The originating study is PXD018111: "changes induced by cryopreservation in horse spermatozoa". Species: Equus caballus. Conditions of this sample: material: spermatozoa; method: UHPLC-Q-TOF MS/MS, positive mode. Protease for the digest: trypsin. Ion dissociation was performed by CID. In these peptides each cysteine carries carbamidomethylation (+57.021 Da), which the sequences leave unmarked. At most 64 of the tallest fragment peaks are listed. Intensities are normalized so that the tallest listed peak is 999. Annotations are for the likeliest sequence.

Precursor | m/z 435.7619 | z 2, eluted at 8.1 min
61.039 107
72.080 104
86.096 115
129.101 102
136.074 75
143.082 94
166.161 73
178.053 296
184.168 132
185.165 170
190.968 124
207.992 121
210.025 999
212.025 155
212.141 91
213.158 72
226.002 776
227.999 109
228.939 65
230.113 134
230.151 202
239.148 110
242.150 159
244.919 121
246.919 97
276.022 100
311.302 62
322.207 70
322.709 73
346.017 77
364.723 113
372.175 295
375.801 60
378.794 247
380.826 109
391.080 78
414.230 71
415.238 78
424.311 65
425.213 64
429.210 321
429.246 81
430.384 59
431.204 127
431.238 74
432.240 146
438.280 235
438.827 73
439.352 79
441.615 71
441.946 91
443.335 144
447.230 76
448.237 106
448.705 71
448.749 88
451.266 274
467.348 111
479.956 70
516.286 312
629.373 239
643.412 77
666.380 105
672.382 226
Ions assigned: 516.29: y4, 629.37: y5 +L, 364.72: y6 2+ +V, 143.08: b2 +AA, 242.15: b3 +V, 72.08: imm. V, 86.10: imm. L/I
Top hit: AAVLINNR
Confidence: high, 90%
Chemical formula: C37H67N13O11; Precursor mass error: +1.1 ppm; Explained intensity: 12%; Cleavages seen: 3 of 7; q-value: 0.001; Measured neutral mass: 869.509 Da